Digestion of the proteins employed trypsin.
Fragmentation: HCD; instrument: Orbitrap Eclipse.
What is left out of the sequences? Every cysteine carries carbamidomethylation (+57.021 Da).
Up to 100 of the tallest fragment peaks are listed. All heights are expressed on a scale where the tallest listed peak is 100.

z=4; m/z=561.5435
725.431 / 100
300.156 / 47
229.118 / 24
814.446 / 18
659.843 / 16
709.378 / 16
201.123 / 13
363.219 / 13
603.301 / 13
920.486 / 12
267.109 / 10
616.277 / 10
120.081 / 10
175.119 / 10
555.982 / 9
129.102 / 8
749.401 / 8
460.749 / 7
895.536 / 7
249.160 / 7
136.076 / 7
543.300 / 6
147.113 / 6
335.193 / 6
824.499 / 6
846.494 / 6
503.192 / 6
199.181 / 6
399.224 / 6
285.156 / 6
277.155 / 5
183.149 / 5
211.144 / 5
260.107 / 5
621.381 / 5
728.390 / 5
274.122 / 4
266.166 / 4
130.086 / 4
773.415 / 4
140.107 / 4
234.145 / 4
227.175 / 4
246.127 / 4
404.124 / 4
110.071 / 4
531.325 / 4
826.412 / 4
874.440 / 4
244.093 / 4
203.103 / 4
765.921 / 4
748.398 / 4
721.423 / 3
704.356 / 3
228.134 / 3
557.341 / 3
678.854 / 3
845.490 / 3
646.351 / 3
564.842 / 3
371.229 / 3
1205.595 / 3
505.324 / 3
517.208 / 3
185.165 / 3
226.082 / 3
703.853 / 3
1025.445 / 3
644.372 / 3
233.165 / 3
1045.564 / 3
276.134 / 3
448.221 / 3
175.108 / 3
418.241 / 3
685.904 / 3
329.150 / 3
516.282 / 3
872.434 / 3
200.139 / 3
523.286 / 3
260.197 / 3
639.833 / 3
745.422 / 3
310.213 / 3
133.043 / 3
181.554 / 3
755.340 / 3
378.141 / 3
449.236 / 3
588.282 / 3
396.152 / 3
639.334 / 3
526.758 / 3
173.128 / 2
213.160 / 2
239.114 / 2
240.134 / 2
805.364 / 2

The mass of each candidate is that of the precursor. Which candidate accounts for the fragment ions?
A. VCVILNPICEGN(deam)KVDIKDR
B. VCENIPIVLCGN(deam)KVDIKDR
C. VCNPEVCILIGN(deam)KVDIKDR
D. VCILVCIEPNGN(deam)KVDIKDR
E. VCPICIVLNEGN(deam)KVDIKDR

Which one? B, VCENIPIVLCGN(deam)KVDIKDR. Matched b and y ions stand at 9 for A, 19 for B, 9 for C, 9 for D and 9 for E.

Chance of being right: 95%
Marked peaks: 814.446 (y14^2), 659.843 (y11^2), 709.378 (y12^2), 603.301 (y10^2), 616.277 (b5), 175.119 (y1), 543.300 (y14^3), 503.192 (b4), 260.107 (b2), 728.390 (y6-17), 266.166 (y4^2), 404.124 (internal CEN), 531.325 (y4), 826.412 (b7), 765.921 (y13^2), 646.351 (y5), 1205.595 (y10), 517.208 (internal CENI), 1045.564 (y9), 418.241 (y3), 523.286 (y9^2), 745.422 (y6), 310.213 (internal PIV), 133.043 (imm. C(cam)), 588.282 (a5)